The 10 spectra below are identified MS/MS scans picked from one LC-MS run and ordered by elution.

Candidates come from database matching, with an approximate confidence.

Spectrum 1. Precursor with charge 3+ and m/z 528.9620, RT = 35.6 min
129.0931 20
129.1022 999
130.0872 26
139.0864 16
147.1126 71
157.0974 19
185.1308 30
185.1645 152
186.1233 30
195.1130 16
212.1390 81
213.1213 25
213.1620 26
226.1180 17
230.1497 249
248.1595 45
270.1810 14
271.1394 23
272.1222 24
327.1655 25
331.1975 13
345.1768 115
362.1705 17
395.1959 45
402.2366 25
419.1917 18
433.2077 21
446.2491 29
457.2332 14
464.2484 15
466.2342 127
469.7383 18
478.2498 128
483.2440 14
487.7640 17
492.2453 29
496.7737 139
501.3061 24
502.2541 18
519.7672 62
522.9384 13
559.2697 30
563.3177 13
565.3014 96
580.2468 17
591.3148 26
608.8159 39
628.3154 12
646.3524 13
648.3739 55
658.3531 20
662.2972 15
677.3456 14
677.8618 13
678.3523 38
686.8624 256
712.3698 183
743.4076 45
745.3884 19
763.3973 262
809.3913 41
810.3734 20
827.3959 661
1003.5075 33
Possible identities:
- VIGVNVDNKENQKK	99%
Modified residues: none | Residues the ladder does not order: N5-V6, D7-K9, E10-K13
Interpreted peaks:
147.1126: y1
646.3524: y5
1003.5075: y8
502.2541: y8++
608.8159: y10++
658.3531: y11++
686.8624: y12++
743.4076: y13++
213.1620: b2
270.1810: b3
129.1022: y1-H2O
130.0872: y1-NH3
677.8618: y12-H2O++
678.3523: y12-NH3++
185.1645: a2
Probably co-isolated: TKDFVAM(+15.99)TK/2 at m/z 528.77, with b2 230.1497, y2 248.1595, b3 345.1768, y3 395.1959, y4 466.2342, b4 492.2453, y5 565.3014, b5 591.3148, y6 712.3698, b7 809.3913, y7 827.3959

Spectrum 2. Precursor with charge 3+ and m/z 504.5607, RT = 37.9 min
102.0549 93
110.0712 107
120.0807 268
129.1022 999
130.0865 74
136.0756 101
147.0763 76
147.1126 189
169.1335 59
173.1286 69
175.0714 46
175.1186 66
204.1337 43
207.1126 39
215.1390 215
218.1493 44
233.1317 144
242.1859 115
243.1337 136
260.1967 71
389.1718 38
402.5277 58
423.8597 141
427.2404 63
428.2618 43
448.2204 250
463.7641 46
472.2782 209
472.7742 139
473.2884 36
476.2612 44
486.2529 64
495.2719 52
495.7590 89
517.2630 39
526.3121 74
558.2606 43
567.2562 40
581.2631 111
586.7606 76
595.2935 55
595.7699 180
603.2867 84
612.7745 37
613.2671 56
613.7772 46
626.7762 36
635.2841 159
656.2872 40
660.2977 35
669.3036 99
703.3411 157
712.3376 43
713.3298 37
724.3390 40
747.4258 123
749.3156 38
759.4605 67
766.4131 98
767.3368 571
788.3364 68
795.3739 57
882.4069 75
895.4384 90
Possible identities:
- SSFGGGHSGGGGASSRF	90%
Modified residues: none | Residues the ladder does not order: G5-H7, G9-F17
Interpreted peaks:
795.3739: y9
882.4069: y10
567.2562: y13++
595.7699: y14++
669.3036: y15++
175.0714: b2
586.7606: y14-H2O++
660.2977: y15-H2O++
147.0763: a2
110.0712: imm. H
120.0807: imm. F

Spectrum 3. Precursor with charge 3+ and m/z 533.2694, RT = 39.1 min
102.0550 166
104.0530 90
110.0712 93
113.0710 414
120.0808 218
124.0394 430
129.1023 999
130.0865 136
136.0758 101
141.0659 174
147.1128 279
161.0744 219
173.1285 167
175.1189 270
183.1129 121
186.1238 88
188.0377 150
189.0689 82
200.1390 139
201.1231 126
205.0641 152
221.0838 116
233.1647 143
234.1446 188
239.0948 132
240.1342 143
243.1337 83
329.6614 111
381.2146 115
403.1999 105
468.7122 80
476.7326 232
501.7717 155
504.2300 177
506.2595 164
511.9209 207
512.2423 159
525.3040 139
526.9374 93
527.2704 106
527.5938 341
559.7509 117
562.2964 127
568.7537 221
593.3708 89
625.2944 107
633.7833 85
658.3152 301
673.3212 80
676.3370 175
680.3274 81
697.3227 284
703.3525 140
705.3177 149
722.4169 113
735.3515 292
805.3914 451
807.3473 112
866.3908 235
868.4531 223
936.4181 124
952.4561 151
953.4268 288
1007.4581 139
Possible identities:
- KGADM(+15.99)NDKEIVFSK	99%
Modified residues: oxidation on M5 | Residues the ladder does not order: A3-K8, I10-V11
Interpreted peaks:
147.1128: y1
234.1446: y2
381.2146: y3
593.3708: y5
722.4169: y6
735.3515: y13++
186.1238: b2
129.1023: y1-H2O
130.0865: y1-NH3
703.3525: y13-CH4SO++
240.1342: b3-NH3
120.0808: b3-H2O++
527.2704: prec-H2O+++
527.5938: prec-NH3+++
102.0550: imm. E
104.0530: imm. M
Probably co-isolated: GM(+15.99)GSLEAMENGSKDR/3 at m/z 533.24, with y1 175.1189, b2 205.0641, y5 562.2964, y6 676.3370, y8 936.4181, y9 1007.4581

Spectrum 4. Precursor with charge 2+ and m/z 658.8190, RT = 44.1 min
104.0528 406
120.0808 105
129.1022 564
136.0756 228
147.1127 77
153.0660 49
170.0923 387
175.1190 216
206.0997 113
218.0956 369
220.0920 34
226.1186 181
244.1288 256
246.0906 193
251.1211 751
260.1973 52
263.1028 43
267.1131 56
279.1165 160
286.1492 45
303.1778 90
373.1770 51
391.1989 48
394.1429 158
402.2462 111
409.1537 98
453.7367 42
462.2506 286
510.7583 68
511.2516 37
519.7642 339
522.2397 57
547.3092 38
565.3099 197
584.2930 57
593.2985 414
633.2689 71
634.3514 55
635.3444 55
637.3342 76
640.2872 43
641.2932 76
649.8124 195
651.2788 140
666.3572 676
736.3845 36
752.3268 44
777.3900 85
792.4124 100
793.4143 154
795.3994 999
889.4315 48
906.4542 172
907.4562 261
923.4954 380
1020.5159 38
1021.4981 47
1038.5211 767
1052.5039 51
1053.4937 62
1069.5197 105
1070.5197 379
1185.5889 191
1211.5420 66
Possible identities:
- MFDKETYVQR	99%
Modified residues: none | Residues the ladder does not order: none
Interpreted peaks:
175.1190: y1
303.1778: y2
402.2462: y3
565.3099: y4
666.3572: y5
795.3994: y6
923.4954: y7
462.2506: y7++
1038.5211: y8
519.7642: y8++
1185.5889: y9
593.2985: y9++
279.1165: b2
394.1429: b3
522.2397: b4
651.2788: b5
752.3268: b6
286.1492: y2-NH3
777.3900: y6-H2O
453.7367: y7-NH3++
1020.5159: y8-H2O
1021.4981: y8-NH3
510.7583: y8-H2O++
511.2516: y8-NH3++
584.2930: y9-H2O++
633.2689: b5-H2O
251.1211: a2
649.8124: prec-H2O++
244.1288: int(DK)
263.1028: int(FD)
391.1989: int(FDK)
104.0528: imm. M
120.0808: imm. F
136.0756: imm. Y
Probably co-isolated: NMYNGTSGTELK/2 at m/z 657.80, with y1 147.1127, b2 246.0906, y2 260.1973, b3 409.1537, y5 547.3092, y8 792.4124, y9 906.4542, y10 1069.5197

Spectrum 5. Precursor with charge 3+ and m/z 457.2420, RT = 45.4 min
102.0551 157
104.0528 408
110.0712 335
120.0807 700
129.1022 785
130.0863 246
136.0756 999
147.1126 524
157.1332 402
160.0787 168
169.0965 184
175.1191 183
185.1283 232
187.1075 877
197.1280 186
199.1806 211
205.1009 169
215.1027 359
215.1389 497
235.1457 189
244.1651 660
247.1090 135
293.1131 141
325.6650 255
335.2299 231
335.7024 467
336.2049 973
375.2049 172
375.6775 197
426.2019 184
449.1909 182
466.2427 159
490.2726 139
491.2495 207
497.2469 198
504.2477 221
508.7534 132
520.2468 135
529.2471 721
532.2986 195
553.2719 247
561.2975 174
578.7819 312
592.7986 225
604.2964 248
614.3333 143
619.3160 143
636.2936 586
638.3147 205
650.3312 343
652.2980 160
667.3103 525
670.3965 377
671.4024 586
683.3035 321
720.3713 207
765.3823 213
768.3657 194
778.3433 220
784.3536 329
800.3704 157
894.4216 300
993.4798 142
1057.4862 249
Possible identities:
- KVLEYSPSAGYR	90%
Modified residues: none | Residues the ladder does not order: K1-S6, A9-Y11
Interpreted peaks:
175.1191: y1
466.2427: y4
553.2719: y5
650.3312: y6
325.6650: y6++
102.0551: imm. E
136.0756: imm. Y
Probably co-isolated: M(+15.99)TYEMPK/2 at m/z 458.20, with y1 147.1126, y2 244.1651, y3 375.2049, y4 504.2477, y5 667.3103, y6 768.3657

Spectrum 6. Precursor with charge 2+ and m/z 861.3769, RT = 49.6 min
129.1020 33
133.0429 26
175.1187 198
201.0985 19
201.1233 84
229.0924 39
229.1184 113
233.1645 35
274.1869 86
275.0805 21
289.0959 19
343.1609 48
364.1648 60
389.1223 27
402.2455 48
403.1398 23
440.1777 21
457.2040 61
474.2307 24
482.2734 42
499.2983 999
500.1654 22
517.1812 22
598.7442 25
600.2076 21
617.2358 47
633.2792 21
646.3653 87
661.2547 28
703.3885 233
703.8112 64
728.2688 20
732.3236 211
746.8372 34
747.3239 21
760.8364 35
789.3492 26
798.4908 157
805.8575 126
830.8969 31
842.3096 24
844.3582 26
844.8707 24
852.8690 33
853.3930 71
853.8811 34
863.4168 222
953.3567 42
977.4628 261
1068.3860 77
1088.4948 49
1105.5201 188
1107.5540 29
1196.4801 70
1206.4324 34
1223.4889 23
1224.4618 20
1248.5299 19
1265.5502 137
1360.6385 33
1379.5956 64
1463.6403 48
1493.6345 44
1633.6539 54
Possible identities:
- VENNC(+57.02)QNC(+57.02)GFPQVR	99%
Modified residues: carbamidomethylation on C5 and carbamidomethylation on C8 | Residues the ladder does not order: V1-E2
Interpreted peaks:
175.1187: y1
274.1869: y2
402.2455: y3
499.2983: y4
646.3653: y5
703.3885: y6
863.4168: y7
977.4628: y8
1105.5201: y9
1265.5502: y10
633.2792: y10++
1379.5956: y11
1493.6345: y12
747.3239: y12++
229.1184: b2
343.1609: b3
457.2040: b4
617.2358: b5
482.2734: y4-NH3
1088.4948: y9-NH3
1248.5299: y10-NH3
440.1777: b4-NH3
600.2076: b5-NH3
728.2688: b6-NH3
842.3096: b7-NH3
1206.4324: b10-NH3
201.1233: a2
852.8690: prec-NH3++
201.0985: int(NN-CO)
229.0924: int(NN)
275.0805: int(NC(+57.02))
289.0959: int(C(+57.02)Q)
389.1223: int(NNC(+57.02))
403.1398: int(NC(+57.02)Q)
517.1812: int(NNC(+57.02)Q)
133.0429: imm. C(cam)

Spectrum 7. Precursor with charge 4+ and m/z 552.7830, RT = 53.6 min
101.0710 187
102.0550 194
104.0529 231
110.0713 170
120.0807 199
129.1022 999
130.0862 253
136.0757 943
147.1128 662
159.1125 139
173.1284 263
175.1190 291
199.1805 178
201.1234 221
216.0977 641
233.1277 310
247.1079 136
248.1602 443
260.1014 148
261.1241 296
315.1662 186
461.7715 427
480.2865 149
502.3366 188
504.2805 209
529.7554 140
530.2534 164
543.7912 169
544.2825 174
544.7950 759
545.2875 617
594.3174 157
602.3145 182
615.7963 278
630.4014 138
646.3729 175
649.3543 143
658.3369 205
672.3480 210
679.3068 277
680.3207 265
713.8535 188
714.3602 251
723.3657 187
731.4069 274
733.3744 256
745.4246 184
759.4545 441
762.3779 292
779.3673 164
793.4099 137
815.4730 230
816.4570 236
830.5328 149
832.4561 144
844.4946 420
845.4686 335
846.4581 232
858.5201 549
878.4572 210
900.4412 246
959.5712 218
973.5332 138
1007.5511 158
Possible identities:
- IKSTGDYQGAHDLVENYAVK	90%
Modified residues: none | Residues the ladder does not order: I1-D6, Y7-Q8, G9-V14, A18-V19
Interpreted peaks:
147.1128: y1
159.1125: y3++
480.2865: y4
594.3174: y5
723.3657: y6
658.3369: y12++
602.3145: b6
129.1022: y1-H2O
130.0862: y1-NH3
713.8535: y13-NH3++
101.0710: imm. Q
102.0550: imm. E
110.0713: imm. H
136.0757: imm. Y
714.3602: y13-NH3++ M+1

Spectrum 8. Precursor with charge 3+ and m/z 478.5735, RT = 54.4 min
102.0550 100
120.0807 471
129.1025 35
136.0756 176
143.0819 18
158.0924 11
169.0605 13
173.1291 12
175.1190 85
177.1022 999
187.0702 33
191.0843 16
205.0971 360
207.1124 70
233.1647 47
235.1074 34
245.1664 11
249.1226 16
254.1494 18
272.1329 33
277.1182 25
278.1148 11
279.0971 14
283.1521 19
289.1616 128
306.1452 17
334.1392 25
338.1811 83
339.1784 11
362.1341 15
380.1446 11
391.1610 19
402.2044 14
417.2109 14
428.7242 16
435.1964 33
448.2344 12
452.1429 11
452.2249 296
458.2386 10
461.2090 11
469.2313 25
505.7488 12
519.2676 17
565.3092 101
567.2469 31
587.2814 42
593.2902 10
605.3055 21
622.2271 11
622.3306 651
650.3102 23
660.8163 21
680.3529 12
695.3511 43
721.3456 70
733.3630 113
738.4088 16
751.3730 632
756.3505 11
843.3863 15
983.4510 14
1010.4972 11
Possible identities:
- LFYDTVKGGDYR	99%
Modified residues: none | Residues the ladder does not order: T5-V6, G8-D10
Interpreted peaks:
175.1190: y1
338.1811: y2
567.2469: y5
695.3511: y6
448.2344: y8++
1010.4972: y9
505.7488: y9++
587.2814: y10++
660.8163: y11++
158.0924: y1-NH3
435.1964: y3-H2O
339.1784: y6-H2O++
721.3456: b6-H2O
233.1647: a2
362.1341: int(YDT-H2O)
380.1446: int(YDT)
120.0807: imm. F
136.0756: imm. Y
Probably co-isolated: GFEGLYNR/2 at m/z 478.24, with b2 205.0971, y2 289.1616, b3 334.1392, b4 391.1610, y3 452.2249, y4 565.3092, y5 622.3306, y6 751.3730

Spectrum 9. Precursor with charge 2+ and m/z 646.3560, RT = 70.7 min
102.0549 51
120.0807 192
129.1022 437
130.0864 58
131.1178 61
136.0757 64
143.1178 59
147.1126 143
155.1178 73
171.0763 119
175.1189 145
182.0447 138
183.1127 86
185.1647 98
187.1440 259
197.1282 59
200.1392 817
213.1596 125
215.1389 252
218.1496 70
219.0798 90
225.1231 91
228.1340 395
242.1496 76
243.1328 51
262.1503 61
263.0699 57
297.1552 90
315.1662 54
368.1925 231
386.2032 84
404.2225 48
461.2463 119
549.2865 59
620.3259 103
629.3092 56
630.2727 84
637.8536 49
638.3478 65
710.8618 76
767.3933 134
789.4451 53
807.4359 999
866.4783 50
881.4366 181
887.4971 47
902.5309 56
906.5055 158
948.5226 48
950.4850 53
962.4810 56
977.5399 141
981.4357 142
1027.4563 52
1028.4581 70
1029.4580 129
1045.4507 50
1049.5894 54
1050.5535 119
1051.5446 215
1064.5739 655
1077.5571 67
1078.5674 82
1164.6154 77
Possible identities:
- NISAVPTFSVTR	90%
Modified residues: none | Residues the ladder does not order: N1-I2, P6-T11
Interpreted peaks:
175.1189: y1
807.4359: y7
404.2225: y7++
906.5055: y8
977.5399: y9
1064.5739: y10
228.1340: b2
315.1662: b3
386.2032: b4
297.1552: b3-H2O
368.1925: b4-H2O
200.1392: a2
197.1282: int(VP)
120.0807: imm. F
Probably co-isolated: ELGLNFATETAK/2 at m/z 647.33, with y1 147.1126, y2 218.1496, b2 243.1328, y5 549.2865, y6 620.3259, y7 767.3933, y8 881.4366, y10 1051.5446

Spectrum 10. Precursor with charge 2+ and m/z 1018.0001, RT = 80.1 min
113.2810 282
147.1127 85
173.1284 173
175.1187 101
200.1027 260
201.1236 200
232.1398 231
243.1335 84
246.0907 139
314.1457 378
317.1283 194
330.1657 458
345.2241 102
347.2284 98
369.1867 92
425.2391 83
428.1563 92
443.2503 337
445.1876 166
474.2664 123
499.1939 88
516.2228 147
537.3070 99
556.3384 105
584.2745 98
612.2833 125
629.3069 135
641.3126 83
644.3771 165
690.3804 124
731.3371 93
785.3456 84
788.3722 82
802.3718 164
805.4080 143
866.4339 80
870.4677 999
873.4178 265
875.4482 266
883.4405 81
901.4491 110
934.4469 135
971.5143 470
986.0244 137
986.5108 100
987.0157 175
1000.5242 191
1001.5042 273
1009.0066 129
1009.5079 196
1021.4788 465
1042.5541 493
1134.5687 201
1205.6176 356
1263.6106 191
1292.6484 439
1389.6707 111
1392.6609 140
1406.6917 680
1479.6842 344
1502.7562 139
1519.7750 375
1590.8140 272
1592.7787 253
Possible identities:
- AQNMALNSYATPEGLEIGR	99%
Modified residues: none | Residues the ladder does not order: A1-Q2, P12-E13, G14-L15
Interpreted peaks:
175.1187: y1
232.1398: y2
345.2241: y3
474.2664: y4
644.3771: y6
870.4677: y8
971.5143: y9
1042.5541: y10
1205.6176: y11
1292.6484: y12
1406.6917: y13
1519.7750: y14
1590.8140: y15
200.1027: b2
314.1457: b3
445.1876: b4
516.2228: b5
629.3069: b6
1389.6707: y13-NH3
1502.7562: y14-NH3
428.1563: b4-NH3
499.1939: b5-NH3
612.2833: b6-NH3
243.1335: int(LE)
246.0907: int(NM)
317.1283: int(NMA)

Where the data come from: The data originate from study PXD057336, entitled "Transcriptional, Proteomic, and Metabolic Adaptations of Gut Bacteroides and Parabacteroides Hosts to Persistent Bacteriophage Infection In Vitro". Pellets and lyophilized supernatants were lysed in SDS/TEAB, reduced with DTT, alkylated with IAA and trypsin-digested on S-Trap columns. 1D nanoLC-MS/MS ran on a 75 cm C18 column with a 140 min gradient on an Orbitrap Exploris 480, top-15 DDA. Digestion: trypsin. Mass spectrometer: Orbitrap Exploris 480. Fragmentation method: HCD.